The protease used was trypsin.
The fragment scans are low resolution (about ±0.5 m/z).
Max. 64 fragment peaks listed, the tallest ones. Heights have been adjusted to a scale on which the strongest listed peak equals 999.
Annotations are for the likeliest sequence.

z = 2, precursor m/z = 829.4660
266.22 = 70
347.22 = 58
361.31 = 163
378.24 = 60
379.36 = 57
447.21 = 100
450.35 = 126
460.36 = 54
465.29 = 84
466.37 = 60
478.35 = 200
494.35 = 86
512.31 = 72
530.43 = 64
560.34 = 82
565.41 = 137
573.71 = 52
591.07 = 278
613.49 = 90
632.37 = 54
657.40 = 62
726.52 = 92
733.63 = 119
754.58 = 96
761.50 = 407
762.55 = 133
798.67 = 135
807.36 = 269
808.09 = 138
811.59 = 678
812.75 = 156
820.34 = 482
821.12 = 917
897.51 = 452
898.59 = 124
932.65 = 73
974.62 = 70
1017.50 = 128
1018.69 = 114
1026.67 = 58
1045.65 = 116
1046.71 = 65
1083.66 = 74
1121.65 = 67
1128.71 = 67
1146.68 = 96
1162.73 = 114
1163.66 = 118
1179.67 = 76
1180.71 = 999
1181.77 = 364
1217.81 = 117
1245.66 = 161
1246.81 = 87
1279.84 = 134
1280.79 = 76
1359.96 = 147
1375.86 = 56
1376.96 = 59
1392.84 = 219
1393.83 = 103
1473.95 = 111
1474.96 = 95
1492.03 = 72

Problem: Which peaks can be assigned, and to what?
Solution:
512.31 → y_4
613.49 → y_5
726.52 → y_6
897.51 → y_8
1026.67 → y_9
1083.66 → y_10
1180.71 → y_11
591.07 → y_11 2+
1279.84 → y_12
1392.84 → y_13
266.22 → b_2
379.36 → b_3
478.35 → b_4
632.37 → b_6
761.50 → b_7
932.65 → b_9
1045.65 → b_10
1146.68 → b_11
1245.66 → b_12
1359.96 → b_13
1473.95 → b_14
494.35 → y_4-H2O
1162.73 → y_11-H2O
1163.66 → y_11-NH3
1375.86 → y_13-NH3
361.31 → b_3-H2O
460.36 → b_4-H2O
1128.71 → b_11-H2O
450.35 → a_4
1217.81 → a_12
820.34 → parent-H2O 2+
762.55 → b_7 M+1
898.59 → y_8 M+1
1046.71 → b_10 M+1
1181.77 → y_11 M+1
1246.81 → b_12 M+1
1280.79 → y_12 M+1
1376.96 → y_13-NH3 M+1
1393.83 → y_13 M+1
1474.96 → b_14 M+1

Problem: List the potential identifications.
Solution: VR[+10.0083]LVPGEGNITVNNR[+10.0083]
ID confidence: 99%
Runners-up: none

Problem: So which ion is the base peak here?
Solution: m/z 1180.71, ion y_11, the last 11 residues (PGEGNITVNNR), charge 1+.